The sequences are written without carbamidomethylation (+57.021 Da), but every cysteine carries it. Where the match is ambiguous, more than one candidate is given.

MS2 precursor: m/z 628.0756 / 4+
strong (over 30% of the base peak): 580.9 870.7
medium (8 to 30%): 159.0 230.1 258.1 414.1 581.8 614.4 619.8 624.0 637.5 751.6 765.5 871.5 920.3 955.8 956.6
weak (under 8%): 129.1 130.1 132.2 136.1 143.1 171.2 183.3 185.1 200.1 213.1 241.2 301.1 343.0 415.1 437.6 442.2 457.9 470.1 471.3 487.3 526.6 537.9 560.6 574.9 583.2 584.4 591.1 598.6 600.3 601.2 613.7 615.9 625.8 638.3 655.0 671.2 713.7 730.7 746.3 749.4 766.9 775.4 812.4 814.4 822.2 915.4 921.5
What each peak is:
mz,ion
159.0,immonium W
230.1,a2+
258.1,b2+
414.1,y4-NH3+
415.1,y4-NH3+ isotope
470.1,b4-NH3+
487.3,b4+
580.9,y16+++
600.3,b5+
624.0,p-H2O++++
637.5,y18+++
751.6,y21+++
765.5,y14++
870.7,y16++
920.3,y17++
955.8,y18++
Best candidate: WADNIAVPIAIRDAEGKEEAANR
Est. probability: 0.98
Runners-up: n/a
Molecular formula: C108H173N33O36 | Matched intensity: 58% | From protein: Chaperone protein HtpG (htpG, A9W1H7) | Taxon: Methylorubrum extorquens | Order not shown by the fragments: W1-A2, D3-N4, P8-I9, A10-R23

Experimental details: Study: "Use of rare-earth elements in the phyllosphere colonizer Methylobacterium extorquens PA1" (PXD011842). Organism: Methylorubrum extorquens PA1. Proteolysis was carried out with trypsin. These are HCD spectra acquired on Orbitrap Fusion. Low-resolution MS/MS; allow 0.5 m/z on fragment masses.